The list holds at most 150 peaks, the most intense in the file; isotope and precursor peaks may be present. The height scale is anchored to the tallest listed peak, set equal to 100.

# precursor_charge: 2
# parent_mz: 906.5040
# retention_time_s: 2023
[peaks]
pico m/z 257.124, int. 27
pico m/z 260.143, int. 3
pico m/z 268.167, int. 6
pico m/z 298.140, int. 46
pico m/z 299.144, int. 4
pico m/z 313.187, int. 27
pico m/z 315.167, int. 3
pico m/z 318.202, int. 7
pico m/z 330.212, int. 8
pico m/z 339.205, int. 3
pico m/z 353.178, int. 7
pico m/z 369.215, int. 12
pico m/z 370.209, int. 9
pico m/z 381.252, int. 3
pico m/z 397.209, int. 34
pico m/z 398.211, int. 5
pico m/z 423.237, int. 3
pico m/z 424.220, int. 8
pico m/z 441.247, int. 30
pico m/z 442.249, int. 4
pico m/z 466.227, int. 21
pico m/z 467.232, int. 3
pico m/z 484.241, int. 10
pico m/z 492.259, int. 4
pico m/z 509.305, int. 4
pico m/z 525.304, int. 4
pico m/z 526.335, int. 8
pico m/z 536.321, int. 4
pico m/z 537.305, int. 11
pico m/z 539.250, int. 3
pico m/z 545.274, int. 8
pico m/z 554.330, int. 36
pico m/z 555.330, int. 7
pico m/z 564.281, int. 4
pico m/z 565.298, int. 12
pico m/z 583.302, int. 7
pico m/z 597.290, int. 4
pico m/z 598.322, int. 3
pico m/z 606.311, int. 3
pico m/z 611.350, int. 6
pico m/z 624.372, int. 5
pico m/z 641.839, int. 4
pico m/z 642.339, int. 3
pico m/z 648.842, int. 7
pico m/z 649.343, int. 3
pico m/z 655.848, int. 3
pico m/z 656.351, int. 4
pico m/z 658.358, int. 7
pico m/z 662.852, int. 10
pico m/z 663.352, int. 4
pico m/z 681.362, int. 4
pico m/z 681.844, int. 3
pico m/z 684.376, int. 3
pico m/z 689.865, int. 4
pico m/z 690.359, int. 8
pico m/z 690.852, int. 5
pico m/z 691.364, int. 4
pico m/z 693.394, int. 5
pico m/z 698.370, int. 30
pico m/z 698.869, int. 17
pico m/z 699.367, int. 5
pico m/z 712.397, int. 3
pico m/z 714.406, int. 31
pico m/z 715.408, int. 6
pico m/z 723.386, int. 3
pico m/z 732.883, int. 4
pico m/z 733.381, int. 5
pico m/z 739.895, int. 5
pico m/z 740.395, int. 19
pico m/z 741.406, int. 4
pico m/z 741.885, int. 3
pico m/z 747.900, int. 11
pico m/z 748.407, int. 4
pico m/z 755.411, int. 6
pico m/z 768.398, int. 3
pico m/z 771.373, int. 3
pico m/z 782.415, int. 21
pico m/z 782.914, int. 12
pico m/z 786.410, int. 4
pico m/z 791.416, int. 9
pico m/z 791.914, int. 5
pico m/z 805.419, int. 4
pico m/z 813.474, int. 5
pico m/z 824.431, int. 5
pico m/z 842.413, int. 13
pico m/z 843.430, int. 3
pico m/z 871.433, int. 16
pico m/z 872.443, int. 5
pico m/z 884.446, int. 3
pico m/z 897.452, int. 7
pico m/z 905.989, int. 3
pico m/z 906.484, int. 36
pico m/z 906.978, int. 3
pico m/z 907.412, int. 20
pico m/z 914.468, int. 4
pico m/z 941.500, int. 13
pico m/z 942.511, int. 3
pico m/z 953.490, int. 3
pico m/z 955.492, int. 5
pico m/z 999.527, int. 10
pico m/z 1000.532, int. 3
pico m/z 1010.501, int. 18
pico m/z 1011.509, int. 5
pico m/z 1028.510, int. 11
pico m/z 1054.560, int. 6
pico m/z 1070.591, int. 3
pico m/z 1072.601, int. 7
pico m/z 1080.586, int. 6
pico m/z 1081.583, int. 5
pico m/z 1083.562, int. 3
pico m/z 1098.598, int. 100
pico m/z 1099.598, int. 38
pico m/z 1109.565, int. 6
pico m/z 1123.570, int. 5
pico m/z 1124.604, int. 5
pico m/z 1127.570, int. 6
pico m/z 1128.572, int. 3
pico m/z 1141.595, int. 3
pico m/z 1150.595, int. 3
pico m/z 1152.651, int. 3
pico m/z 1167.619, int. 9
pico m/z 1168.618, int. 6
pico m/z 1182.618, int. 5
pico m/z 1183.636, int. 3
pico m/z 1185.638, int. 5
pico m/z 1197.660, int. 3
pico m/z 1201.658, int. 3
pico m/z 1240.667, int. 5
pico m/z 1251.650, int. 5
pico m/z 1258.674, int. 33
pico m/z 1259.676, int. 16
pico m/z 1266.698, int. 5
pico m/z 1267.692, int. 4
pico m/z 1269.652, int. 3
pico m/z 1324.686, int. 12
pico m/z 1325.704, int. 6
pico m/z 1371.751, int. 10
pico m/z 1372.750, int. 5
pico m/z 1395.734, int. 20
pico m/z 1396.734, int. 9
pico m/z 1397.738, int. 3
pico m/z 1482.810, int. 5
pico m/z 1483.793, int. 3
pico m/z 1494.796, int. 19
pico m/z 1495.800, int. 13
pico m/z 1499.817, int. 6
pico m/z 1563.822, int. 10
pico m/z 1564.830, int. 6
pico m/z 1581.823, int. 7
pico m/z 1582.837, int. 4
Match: AIQQLGEMKVPEAVSVL, 99%
Mods: none
Formula: C80H138N20O25S
Monoisotopic mass: 1810.9863 Da
Precursor mass error: +4.0 ppm
Bond coverage: 13 of 16
Taxon: Myxococcus xanthus
Observed mass: 1810.993 Da
Peptide ends: one end was not made by the enzyme
Assignments:
- int QQ, 257.124
- int MK, 260.143
- int PEA, 298.140
- int PEA M+1, 299.144
- b3, 313.187
- y3, 318.202
- int IQQ, 370.209
- int VPEA, 397.209
- int VPEA M+1, 398.211
- b4-18, 423.237
- b4-17, 424.220
- b4, 441.247
- b4 M+1, 442.249
- int PEAVS, 484.241
- a5, 526.335
- b5-18, 536.321
- b5-17, 537.305
- b5, 554.330
- b5 M+1, 555.330
- b11^2, 598.322
- b6, 611.350
- b12^2, 662.852
- b12^2 M+1, 663.352
- b13-17^2, 689.865
- b13^2, 698.370
- b13^2 M+1, 698.869
- b13^2 M+2, 699.367
- a7, 712.397
- y7, 714.406
- y7 M+1, 715.408
- b7, 740.395
- y14-17^2, 741.885
- b14^2, 747.900
- b14^2 M+1, 748.407
- b15-18^2, 782.415
- b15-18^2 M+1, 782.914
- b15^2, 791.416
- b15^2 M+1, 791.914
- y8, 813.474
- b8, 871.433
- b8 M+1, 872.443
- b9, 999.527
- b9 M+1, 1000.532
- y10, 1072.601
- b10-18, 1080.586
- b10-18 M+1, 1081.583
- b10, 1098.598
- b10 M+1, 1099.598
- y11, 1201.658
- y12-18, 1240.667
- y12, 1258.674
- y12 M+1, 1259.676
- b12, 1324.686
- y13, 1371.751
- y13 M+1, 1372.750
- b13, 1395.734
- b13 M+1, 1396.734
- b13 M+2, 1397.738
- y14-17, 1482.810
- b14, 1494.796
- b14 M+1, 1495.800
- y14, 1499.817
- b15-18, 1563.822
- b15-18 M+1, 1564.830
- b15, 1581.823
- b15 M+1, 1582.837

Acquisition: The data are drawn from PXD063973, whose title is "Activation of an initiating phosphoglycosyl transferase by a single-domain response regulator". The sample comes from Myxococcus xanthus DK 1622. Experimental condition: strain: DK1622 background; material: cells. Digest: trypsin. The mass spectrometer used was Orbitrap Exploris 480, with HCD as the fragmentation method.